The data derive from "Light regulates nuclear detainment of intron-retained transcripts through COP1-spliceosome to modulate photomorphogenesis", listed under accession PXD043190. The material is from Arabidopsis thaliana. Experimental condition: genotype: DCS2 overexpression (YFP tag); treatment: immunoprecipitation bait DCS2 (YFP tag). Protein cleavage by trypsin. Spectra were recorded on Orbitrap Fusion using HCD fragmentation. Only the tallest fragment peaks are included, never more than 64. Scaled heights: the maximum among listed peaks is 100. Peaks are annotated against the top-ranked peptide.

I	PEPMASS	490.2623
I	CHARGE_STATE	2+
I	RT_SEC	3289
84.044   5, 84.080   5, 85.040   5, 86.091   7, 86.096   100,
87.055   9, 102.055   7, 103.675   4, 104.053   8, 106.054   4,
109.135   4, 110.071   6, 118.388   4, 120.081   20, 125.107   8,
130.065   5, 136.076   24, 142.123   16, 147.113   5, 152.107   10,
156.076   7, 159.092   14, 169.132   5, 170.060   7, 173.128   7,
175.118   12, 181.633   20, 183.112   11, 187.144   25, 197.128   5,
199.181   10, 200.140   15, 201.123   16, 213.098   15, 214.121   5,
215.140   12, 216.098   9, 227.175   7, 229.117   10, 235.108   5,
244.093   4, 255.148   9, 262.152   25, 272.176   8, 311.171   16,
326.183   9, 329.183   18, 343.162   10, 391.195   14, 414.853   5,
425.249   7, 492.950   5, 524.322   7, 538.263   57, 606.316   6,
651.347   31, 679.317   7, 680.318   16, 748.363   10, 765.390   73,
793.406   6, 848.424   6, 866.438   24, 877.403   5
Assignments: 175.12 [y1] | 262.15 [y2] | 391.20 [y3] | 538.26 [y4] | 651.35 [y5] | 765.39 [y6] | 866.44 [y7] | 215.14 [b2] | 329.18 [b3] | 748.36 [y6-NH3] | 848.42 [y7-H2O] | 197.13 [b2-H2O] | 311.17 [b3-H2O] | 187.14 [a2] | 216.10 [internal TN] | 84.04 [immonium E-H2O] | 86.10 [immonium L/I] | 87.06 [immonium N] | 102.06 [immonium E] | 120.08 [immonium F]
Peptide candidates:
  LTNLFESR, probability 99%
Chemical formula: C43H70N12O14
Calculated monoisotopic mass: 978.5134 Da
Error: -3.5 ppm
Intensity explained: 56%
Cleavages seen: 7 of 7
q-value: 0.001
Measured neutral mass: 978.510 Da
Cleavage: one end was not made by the enzyme